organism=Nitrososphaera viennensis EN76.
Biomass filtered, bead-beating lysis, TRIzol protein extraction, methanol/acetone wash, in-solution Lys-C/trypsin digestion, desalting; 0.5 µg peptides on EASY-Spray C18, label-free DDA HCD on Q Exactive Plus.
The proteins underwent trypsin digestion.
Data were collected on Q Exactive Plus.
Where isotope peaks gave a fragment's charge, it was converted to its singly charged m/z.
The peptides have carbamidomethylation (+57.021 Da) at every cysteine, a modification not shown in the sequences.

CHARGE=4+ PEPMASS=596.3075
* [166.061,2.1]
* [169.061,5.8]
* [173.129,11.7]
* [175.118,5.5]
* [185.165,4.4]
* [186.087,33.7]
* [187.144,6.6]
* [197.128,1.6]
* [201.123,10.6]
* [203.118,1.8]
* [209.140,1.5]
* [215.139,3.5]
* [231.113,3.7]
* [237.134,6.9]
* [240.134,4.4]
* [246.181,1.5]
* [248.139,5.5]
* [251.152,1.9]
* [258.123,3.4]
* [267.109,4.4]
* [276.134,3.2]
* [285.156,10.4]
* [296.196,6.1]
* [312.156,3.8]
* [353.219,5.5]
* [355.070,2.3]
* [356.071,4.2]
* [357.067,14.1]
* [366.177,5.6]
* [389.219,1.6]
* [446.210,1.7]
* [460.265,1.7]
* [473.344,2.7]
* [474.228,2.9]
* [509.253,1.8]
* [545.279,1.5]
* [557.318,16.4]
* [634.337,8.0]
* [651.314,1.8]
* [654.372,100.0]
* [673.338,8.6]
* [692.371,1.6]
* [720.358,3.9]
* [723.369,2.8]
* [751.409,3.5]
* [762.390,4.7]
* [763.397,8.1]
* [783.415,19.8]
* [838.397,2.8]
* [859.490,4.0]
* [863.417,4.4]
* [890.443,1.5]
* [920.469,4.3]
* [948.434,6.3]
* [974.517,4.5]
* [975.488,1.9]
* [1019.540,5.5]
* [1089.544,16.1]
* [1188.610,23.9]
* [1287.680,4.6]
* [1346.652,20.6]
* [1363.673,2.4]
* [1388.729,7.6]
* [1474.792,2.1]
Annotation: y1 (175.118), internal-VH-28 (209.140), internal-VH (237.134), a2 (248.139), internal-IH (251.152), b2-18 (258.123), internal-HE (267.109), b2 (276.134), internal-VHE (366.177), b3 (389.219), b8-17(2+) (446.210), y3 (460.265), b9-18(2+) (474.228), b4-17 (509.253), y4 (557.318), y5 (654.372), b13-18(2+) (673.338), b14-17(2+) (723.369), y6 (783.415), y7 (920.469), b9-17 (948.434), y8 (1019.540), b13-17 (1346.652), b13 (1363.673), y13 (1474.792)
Candidates:
1. QFIHSTGHGIGLDVHEPPWVR [99%]
Modifications: none; Chemical formula: C109H160N32O29; Theoretical neutral mass: 2381.2029 Da; Error: -0.8 ppm; Cleavages seen: 10 of 20; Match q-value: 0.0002; Species: Nitrososphaera viennensis; Measured neutral mass: 2381.201 Da; Order taken from the database: Q1-F2, H4-H8, G9-D13, W19-V20